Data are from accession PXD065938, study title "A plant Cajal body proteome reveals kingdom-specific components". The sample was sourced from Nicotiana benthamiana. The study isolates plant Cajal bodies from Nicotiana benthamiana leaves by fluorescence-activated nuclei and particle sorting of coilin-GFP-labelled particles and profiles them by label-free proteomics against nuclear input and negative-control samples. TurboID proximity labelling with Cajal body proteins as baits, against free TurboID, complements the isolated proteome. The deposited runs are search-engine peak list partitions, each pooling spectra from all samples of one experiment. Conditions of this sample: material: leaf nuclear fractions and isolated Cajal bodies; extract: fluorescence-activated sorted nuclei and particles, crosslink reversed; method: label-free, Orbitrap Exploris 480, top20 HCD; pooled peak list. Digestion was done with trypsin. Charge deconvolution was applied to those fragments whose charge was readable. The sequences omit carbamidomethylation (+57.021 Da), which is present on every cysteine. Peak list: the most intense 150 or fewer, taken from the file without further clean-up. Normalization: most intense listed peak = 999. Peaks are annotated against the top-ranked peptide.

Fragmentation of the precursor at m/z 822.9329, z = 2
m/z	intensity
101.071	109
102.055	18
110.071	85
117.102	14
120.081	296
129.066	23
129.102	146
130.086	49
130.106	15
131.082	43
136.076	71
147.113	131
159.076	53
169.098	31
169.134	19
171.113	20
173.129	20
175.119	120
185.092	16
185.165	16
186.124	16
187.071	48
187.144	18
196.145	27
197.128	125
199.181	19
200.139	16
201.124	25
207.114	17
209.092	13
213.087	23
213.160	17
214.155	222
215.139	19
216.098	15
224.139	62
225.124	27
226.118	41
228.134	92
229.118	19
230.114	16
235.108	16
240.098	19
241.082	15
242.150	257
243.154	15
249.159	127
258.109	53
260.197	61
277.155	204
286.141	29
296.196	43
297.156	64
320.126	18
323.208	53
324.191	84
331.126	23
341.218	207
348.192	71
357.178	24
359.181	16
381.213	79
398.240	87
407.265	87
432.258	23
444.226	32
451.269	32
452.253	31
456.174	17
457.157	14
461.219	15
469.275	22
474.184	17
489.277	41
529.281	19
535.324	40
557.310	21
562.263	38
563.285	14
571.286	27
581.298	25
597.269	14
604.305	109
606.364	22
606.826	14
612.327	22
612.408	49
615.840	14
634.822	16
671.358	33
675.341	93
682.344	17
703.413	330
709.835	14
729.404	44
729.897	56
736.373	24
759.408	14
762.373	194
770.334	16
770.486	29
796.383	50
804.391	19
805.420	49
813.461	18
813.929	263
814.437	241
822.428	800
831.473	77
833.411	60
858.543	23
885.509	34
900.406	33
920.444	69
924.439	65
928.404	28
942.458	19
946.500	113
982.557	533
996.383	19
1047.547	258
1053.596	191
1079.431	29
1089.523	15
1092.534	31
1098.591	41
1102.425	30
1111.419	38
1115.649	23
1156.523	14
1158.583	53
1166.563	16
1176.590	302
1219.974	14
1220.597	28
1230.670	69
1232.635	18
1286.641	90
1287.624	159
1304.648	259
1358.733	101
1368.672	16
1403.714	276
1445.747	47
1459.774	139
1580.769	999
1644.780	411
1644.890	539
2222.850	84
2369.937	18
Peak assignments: 147.113 y1 +K, 260.197 y2 +L, 407.265 y3 +F, 535.324 y4 +Q, 606.364 y5 +A, 703.413 y6 +P, 831.473 y7 +Q, 946.500 y8 +D, 1047.547 y9 +T, 1176.590 y10 +E, 1304.648 y11 +Q, 1403.714 y12 +V, 242.150 b2 +QL, 341.218 b3 +V, 469.275 b4 +Q, 942.458 b8, 129.102 y1-H2O, 130.086 y1-NH3, 1158.583 y10-H2O, 1286.641 y11-H2O, 1287.624 y11-NH3, 224.139 b2-H2O, 225.124 b2-NH3, 323.208 b3-H2O, 324.191 b3-NH3, 451.269 b4-H2O, 452.253 b4-NH3, 581.298 b5-NH3, 682.344 b6-NH3, 796.383 b7-H2O, 924.439 b8-H2O, 1092.534 b10-H2O, 1220.597 b11-H2O, 101.071 a1, 214.155 a2, 813.929 p-H2O++, 169.098 internal PA, 185.165 internal LV-CO, 200.139 internal VQ-CO, 213.160 internal LV, 226.118 internal QP, 228.134 internal VQ, 230.114 internal QE-CO, 240.098 internal QE-H2O, 258.109 internal QE, 297.156 internal QPA, 357.178 internal VQE, 444.226 internal PAQF, 474.184 internal QETD, 557.310 internal PAQFL, 102.055 imm. E, 120.081 imm. F, 130.106 y1-H2O iso1, 243.154 b2 iso1, 814.437 p-H2O++ iso1
Proposed sequence: QLVQETDQPAQFLK (99%)
Theoretical neutral mass: 1643.8519 Da | Share of listed intensity explained: 42% | Bond coverage: 12 of 13 | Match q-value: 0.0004 | Neutral mass: 1643.851 Da